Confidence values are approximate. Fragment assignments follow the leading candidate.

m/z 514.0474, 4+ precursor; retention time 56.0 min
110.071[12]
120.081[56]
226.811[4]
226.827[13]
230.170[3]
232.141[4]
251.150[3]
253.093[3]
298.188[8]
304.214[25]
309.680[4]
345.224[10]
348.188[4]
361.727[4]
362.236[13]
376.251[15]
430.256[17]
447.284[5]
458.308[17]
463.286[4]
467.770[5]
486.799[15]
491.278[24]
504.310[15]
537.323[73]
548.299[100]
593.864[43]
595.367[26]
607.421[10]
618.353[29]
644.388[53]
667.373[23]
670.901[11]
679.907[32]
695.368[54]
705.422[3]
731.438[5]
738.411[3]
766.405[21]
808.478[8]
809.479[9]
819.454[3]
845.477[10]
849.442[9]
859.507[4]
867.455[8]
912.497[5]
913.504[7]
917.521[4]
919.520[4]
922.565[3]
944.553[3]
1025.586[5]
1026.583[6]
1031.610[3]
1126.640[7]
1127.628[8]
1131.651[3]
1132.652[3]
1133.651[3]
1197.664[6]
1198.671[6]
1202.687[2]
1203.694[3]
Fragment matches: 110.071: imm(H) | 120.081: imm(F) | 251.150: int(IH) | 253.093: int(HD) | 304.214: y2++ | 361.727: y3++ | 362.236: b1 | 430.256: y4++ | 463.286: a2 | 486.799: y5++ | 491.278: b2 | 537.323: y6++ | 548.299: b3 | 593.864: y7++ | 607.421: y2 | 644.388: y8++ | 667.373: a4 | 670.901: y9-H2O++ | 679.907: y9++ | 695.368: b4 | 705.422: y3-NH3 | 738.411: a5 | 766.405: b5 | 849.442: b6-H2O | 859.507: y4 | 867.455: b6
ID: [TMTpro]-GEGFATLTIHDK[TMTpro]R
Conf.: 99%
Mods: a TMTpro tag on the N-terminus and a TMTpro tag on K12
Molecular formula: C79[13C]14H151N21[15N]4O26
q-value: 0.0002
Protein match: Putative pilus assembly transmembrane protein (PilQ, Q6MRH2)
Position in protein: 94-106
Precursor neutral mass: 2052.160 Da
Order taken from the database: K12-R13
Probable second peptide in the scan: [TMTpro]-AQNLNVHLIGR (3+), giving 232.141: y2 | 345.224: y3 | 458.308: y4 | 504.310: b2 | 595.367: y5 | 618.353: b3 | 731.438: b4 | 808.478: y7 | 845.477: b5 | 944.553: b6

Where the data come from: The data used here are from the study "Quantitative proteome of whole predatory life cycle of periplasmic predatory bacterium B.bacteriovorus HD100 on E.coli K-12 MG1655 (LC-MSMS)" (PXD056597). Derived from Bdellovibrio bacteriovorus HD100. Digestion protease: trypsin. MS/MS acquired on Orbitrap Fusion Lumos.